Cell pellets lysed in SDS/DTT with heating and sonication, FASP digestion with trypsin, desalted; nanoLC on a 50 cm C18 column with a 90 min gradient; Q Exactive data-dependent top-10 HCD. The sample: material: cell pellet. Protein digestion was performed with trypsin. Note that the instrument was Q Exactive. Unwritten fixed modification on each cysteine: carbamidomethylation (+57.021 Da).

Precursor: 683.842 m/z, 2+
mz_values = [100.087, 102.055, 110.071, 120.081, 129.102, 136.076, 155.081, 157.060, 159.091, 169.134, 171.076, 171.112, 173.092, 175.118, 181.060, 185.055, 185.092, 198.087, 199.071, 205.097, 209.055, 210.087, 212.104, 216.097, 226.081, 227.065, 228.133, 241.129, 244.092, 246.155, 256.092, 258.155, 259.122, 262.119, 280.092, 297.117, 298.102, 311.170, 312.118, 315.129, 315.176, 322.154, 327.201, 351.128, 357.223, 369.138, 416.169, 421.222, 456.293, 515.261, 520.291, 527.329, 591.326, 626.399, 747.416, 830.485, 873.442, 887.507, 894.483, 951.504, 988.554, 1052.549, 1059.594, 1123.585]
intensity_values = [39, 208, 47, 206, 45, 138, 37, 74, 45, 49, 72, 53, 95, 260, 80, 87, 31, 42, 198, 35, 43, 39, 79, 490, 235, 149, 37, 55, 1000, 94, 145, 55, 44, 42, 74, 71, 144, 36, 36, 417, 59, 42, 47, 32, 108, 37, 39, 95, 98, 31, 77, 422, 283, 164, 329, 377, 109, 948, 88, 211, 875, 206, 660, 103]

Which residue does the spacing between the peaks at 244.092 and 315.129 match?
It works out to 71.037, which fits alanine (A) (residue mass 71.037).

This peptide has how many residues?
13 residues in total.

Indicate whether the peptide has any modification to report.
Yes - oxidation on M12.

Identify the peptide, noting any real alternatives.
NEATGFGVAVVM(+15.99)R - secure

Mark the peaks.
[(175.118, "y_1"), (322.154, "y_2"), (421.222, "y_3"), (520.291, "y_4"), (591.326, "y_5"), (747.416, "y_7"), (894.483, "y_8"), (951.504, "y_9"), (1052.549, "y_10"), (1123.585, "y_11"), (244.092, "b_2"), (315.129, "b_3"), (258.155, "y_2-CH4SO"), (357.223, "y_3-CH4SO"), (456.293, "y_4-CH4SO"), (527.329, "y_5-CH4SO"), (626.399, "y_6-CH4SO"), (830.485, "y_8-CH4SO"), (887.507, "y_9-CH4SO"), (988.554, "y_10-CH4SO"), (1059.594, "y_11-CH4SO"), (226.081, "b_2-H2O"), (227.065, "b_2-NH3"), (297.117, "b_3-H2O"), (298.102, "b_3-NH3"), (216.097, "a_2"), (155.081, "internal AT-H2O"), (171.112, "internal VA"), (173.092, "internal AT"), (205.097, "internal GF"), (228.133, "internal GVA"), (262.119, "internal GFG"), (327.201, "internal GVAV"), (102.055, "imm(E)"), (120.081, "imm(F)")]

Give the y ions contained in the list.
y1, y2, y3, y4, y5, y7, y8, y9, y10 and y11.

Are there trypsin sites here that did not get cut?
Zero.